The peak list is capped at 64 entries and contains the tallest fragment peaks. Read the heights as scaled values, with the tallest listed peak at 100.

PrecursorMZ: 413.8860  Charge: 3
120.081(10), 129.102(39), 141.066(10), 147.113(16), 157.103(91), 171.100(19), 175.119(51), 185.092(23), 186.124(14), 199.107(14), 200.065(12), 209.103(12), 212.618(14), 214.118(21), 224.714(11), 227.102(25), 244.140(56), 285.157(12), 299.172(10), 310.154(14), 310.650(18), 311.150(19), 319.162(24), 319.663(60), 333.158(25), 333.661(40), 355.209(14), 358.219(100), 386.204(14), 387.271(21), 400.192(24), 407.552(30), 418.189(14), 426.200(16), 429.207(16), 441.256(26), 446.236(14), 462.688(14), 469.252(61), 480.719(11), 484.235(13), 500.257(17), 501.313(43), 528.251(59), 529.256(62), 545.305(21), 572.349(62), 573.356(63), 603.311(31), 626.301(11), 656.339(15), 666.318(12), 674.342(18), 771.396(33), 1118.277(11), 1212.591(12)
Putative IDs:
1) RSPQPEVNNAK (99%)
Elemental formula: C51H86N18O18
Calculated mass: 1238.6367 Da
Error: -0.5 ppm
Bond coverage: 7 of 10
Neutral mass: 1238.636 Da
Order not fixed by the main ion series: R1-S2, N8-A10
Labelled peaks: 129.10 y1-H2O; 147.11 y1; 171.10 b3²⁺; 244.14 b2; 386.20 y7²⁺; 429.21 y4-NH3; 441.26 a4; 446.24 y4; 469.25 b4; 545.31 y5; 656.34 y6-H2O; 674.34 y6; 771.40 y7
Likely also present: NREQHANLVR, 3+, precursor 412.89. Ions: 175.12 y1; 387.27 y3; 400.19 b3; 501.31 y4; 528.25 b4; 572.35 y5

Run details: Taxon: Marchantia polymorpha. Digestion protease: trypsin. Instrument = Orbitrap Exploris 480; fragmentation = HCD.